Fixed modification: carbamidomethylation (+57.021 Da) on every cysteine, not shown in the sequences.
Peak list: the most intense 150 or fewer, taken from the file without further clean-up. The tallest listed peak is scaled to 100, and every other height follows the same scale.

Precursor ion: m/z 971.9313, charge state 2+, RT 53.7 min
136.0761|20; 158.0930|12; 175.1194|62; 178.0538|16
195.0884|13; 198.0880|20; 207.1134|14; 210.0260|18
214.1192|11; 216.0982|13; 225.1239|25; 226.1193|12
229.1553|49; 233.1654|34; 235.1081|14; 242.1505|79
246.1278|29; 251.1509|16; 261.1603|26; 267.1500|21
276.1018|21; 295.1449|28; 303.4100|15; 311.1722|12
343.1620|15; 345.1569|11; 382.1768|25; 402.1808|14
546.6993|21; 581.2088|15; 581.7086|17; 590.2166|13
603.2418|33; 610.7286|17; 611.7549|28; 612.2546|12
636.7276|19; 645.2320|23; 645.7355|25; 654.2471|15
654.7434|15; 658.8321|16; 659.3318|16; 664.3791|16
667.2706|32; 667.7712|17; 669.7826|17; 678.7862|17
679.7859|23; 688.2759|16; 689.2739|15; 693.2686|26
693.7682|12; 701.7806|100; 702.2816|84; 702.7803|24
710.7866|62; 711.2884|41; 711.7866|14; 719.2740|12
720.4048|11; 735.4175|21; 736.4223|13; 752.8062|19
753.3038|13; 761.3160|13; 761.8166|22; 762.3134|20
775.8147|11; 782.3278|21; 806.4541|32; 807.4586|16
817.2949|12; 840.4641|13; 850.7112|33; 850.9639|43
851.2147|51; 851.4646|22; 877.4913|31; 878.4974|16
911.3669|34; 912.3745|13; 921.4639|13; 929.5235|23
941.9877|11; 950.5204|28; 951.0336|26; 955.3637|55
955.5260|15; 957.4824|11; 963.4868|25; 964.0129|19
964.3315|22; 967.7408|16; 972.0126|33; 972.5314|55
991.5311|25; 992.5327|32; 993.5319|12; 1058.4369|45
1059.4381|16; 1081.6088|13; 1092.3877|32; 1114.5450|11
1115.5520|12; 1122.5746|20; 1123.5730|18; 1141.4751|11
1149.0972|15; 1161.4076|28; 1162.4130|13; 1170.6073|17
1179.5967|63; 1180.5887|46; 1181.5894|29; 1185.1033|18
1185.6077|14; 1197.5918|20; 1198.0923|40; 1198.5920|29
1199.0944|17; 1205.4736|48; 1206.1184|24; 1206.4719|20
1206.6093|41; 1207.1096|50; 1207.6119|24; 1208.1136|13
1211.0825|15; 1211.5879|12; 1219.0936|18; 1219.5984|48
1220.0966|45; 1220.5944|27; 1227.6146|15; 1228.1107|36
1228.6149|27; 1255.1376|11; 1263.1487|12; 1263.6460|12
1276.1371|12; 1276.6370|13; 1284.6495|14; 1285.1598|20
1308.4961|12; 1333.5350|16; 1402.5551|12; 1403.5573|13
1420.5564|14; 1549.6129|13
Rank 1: LQCDQHEFM[Oxidation]QSFFLP (0.99)
Elemental formula: C87H123N21O26S2 | Calculated mass: 1941.8390 Da | Precursor error: +4.7 ppm | Matched intensity: 25% | Residues whose order the peaks leave open: L1-Q2, D4-H6, L14-P15
Peak labels: {"225.1239": "b_2-17", "229.1553": "y_2", "242.1505": "b_2", "382.1768": "internal SFF", "402.1808": "b_3", "603.2418": "b_9(2+)", "667.2706": "b_10(2+)", "667.7712": "b_10(2+)+i", "701.7806": "b_11-18(2+)", "702.2816": "b_11-18(2+)+i", "702.7803": "b_11-18(2+)+2i", "710.7866": "b_11(2+)", "711.2884": "b_11(2+)+i", "711.7866": "b_11(2+)+2i", "775.8147": "b_12-17(2+)", "782.3278": "b_6", "911.3669": "b_7", "912.3745": "b_7+i", "1058.4369": "b_8", "1059.4381": "b_8+i", "1141.4751": "b_9-64", "1205.4736": "b_9", "1206.4719": "b_9+i", "1333.5350": "b_10", "1402.5551": "b_11-18", "1403.5573": "b_11-18+i", "1420.5564": "b_11", "1549.6129": "b_12-18"}

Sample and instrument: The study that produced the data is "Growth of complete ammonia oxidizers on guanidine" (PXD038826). The sample analysed here came from Candidatus Nitrospira inopinata. Cells lysed in urea/thiourea, reduced with DTT, alkylated with iodoacetamide, trypsin digested, desalted on C18 ZipTips; nanoLC-MS on Q Exactive HF, Orbitrap MS 350-1550 m/z at 120,000 resolution. Proteolytic enzyme: trypsin. How were the spectra acquired? On Q Exactive HF, using HCD.